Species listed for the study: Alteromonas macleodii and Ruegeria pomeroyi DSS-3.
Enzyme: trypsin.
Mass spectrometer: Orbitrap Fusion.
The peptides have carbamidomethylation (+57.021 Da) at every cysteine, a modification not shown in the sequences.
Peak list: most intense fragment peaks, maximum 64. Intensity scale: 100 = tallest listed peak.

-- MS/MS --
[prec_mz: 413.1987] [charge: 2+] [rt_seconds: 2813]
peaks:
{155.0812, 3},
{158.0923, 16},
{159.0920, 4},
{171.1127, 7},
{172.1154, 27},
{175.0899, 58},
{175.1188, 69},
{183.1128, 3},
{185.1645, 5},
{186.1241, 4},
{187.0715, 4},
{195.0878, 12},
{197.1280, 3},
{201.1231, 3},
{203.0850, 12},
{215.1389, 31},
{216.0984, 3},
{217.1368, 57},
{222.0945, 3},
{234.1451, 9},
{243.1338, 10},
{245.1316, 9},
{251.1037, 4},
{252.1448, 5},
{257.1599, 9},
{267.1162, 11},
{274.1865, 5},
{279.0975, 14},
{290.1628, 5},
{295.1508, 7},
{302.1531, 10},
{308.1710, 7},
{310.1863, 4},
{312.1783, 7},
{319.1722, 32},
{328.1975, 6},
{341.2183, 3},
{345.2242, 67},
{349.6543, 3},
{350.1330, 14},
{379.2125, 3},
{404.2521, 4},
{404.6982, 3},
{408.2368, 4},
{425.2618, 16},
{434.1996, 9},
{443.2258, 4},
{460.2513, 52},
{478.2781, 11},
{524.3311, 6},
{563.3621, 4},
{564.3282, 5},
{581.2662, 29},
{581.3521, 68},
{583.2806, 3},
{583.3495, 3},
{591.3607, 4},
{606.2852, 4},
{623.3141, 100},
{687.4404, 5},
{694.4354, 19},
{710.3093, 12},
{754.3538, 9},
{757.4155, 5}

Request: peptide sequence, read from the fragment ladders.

The precursor at m/z 413.1987 with charge 2+ has a neutral mass of 824.383 Da.

The y series goes from the C-terminus, and its starting value is water plus a proton (19.018):
y1 175.1188: +156.1010 = R
y2 274.1865: +99.0677 = V
y3 345.2242: +71.0377 = A
y4 460.2513: +115.0271 = D
y5 623.3141: +163.0628 = Y
y6 754.3538: +131.0397 = M
Last y -> MH+ (whole peptide): 71.04 = A

AMYDAVR matches; calculated mass 824.385 Da.

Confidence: near certain
Annotated peaks: 623.3141 is y5, 175.1188 is y1, 345.2242 is y3, 175.0899 is a2, 460.2513 is y4, 158.0923 is y1-NH3, 350.1330 is int(YDA), 279.0975 is int(YD), 203.0850 is b2, 754.3538 is y6, 257.1599 is y2-NH3, 171.1127 is int(AV), 328.1975 is y3-NH3, 274.1865 is y2, 443.2258 is y4-NH3, 251.1037 is int(YD-CO), 606.2852 is y5-NH3, 187.0715 is int(DA)
Probable co-eluting peptide: MLGVIHR (2+), giving 245.1316 is b2, 302.1531 is b3, 312.1783 is y2, 425.2618 is y3, 524.3311 is y4, 581.3521 is y5, 694.4354 is y6